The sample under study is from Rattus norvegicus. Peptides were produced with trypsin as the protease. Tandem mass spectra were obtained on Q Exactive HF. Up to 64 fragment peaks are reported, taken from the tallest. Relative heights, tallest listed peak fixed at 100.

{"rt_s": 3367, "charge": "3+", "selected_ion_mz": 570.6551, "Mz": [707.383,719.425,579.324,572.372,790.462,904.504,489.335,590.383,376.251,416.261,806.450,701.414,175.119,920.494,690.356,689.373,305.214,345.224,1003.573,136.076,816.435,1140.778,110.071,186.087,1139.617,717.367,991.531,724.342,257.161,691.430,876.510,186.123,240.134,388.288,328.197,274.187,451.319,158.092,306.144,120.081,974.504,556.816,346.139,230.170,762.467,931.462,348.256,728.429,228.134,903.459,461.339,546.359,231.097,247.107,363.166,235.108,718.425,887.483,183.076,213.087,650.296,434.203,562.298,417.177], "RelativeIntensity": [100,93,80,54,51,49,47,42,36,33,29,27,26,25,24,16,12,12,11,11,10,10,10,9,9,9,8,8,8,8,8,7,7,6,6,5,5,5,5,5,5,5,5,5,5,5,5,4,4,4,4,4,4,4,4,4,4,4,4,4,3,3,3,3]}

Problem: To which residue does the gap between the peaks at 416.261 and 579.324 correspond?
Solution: A gap of 163.063 fits tyrosine (Y), residue mass 163.063.

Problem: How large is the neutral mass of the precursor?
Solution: Neutral mass: 1708.943 Da; formula: (m/z − 1.00728) × 3.

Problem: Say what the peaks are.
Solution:
136.076,Imm-Y
158.092,y1-NH3
175.119,y1
186.087,internal AN
213.087,internal TE-H2O
228.134,internal VQ
231.097,internal TE
235.108,internal YA
257.161,y2-NH3
274.187,y2
305.214,tag ion
306.144,internal YAA
328.197,y3-NH3
345.224,y3
348.256,a1
363.166,internal QYA
376.251,b1
416.261,y4
434.203,internal QYAA
461.339,a2
489.335,b2
562.298,y5-NH3
572.372,b3-H2O
579.324,y5
590.383,b3
690.356,y6-NH3
691.430,a4
701.414,b4-H2O
707.383,y6
719.425,b4
762.467,a5
790.462,b5
806.450,y7
876.510,a6
887.483,b6-NH3
903.459,y8-NH3
904.504,b6
920.494,y8
974.504,y9-NH3
991.531,y9
1003.573,b7

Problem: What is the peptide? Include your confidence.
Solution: (tmtpro)-ALTEANVQYAAVR - 0.99